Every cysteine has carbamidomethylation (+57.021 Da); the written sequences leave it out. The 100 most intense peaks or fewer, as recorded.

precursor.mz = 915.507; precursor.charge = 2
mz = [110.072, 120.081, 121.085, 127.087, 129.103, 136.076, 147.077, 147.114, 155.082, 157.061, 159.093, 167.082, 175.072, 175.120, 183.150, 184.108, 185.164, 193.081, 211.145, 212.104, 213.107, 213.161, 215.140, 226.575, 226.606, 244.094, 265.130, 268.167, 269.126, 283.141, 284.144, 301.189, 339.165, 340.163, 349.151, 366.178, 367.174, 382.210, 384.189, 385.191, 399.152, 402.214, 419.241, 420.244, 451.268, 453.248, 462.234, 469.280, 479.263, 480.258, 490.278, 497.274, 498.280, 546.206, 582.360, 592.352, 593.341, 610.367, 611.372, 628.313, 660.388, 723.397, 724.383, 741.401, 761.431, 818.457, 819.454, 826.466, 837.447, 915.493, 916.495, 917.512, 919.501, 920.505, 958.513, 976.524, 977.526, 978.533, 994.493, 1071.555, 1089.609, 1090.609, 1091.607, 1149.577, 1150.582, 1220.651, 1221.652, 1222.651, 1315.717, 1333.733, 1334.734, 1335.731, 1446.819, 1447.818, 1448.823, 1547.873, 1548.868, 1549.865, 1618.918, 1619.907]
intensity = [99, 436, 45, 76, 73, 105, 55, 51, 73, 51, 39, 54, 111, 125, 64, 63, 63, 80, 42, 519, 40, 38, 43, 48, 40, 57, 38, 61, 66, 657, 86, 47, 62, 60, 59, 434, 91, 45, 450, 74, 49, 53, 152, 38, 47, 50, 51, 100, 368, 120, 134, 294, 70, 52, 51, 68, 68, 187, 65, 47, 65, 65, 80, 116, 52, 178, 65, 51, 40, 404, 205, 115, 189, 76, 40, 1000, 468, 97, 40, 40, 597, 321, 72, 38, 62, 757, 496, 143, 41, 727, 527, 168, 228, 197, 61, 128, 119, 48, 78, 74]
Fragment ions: 175.120 (y1+ +R), 419.241 (y3+ +PF), 490.278 (y4+ +A), 660.388 (y6+ +GI), 761.431 (y7+ +T), 818.457 (y8+ +G), 919.501 (y9+ +T), 976.524 (y10+ +G), 1089.609 (y11+ +L), 1220.651 (y12+ +M), 1333.733 (y13+ +I), 1446.819 (y14+ +I), 1547.873 (y15+ +T), 1618.918 (y16+ +A), 212.104 (b2+ +PN), 283.141 (b3+ +A), 384.189 (b4+ +T), 497.274 (b5+ +I), 741.401 (b7+ +IM), 402.214 (y3-NH3+), 958.513 (y10-H2O+), 480.258 (y10-NH3++), 1315.717 (y13-H2O+), 265.130 (b3-H2O+), 366.178 (b4-H2O+), 479.263 (b5-H2O+), 592.352 (b6-H2O+), 184.108 (a2+), 469.280 (a5+), 215.140 (internal TI), 120.081 (immonium F), 121.085 (immonium F iso1), 213.107 (b2+ iso1), 284.144 (b3+ iso1), 385.191 (b4+ iso1), 420.244 (y3+ iso1), 498.280 (b5+ iso1), 819.454 (y8+ iso1), 920.505 (y9+ iso1), 977.526 (y10+ iso1), 978.533 (y10+ iso2), 1090.609 (y11+ iso1), 1091.607 (y11+ iso2), 1221.652 (y12+ iso1), 1222.651 (y12+ iso2), 1334.734 (y13+ iso1), 1335.731 (y13+ iso2), 1447.818 (y14+ iso1), 1448.823 (y14+ iso2), 1548.868 (y15+ iso1), 1549.865 (y15+ iso2)
Peptide call: PNATIIMLGTGTGIAPFR
Match confidence: 99%
Other candidates: none
PTMs: none
Formula: C82H136N22O23S
Neutral mass: 1828.999 Da

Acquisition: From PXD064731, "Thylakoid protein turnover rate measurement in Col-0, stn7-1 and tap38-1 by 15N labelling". Material from Arabidopsis thaliana was analysed. The sample: strain: Col-0; genotype: wild type; treatment: 15N metabolic labelling. The enzyme used for digestion was trypsin. Peptides were fragmented with HCD and the spectra were recorded on Orbitrap Exploris 240.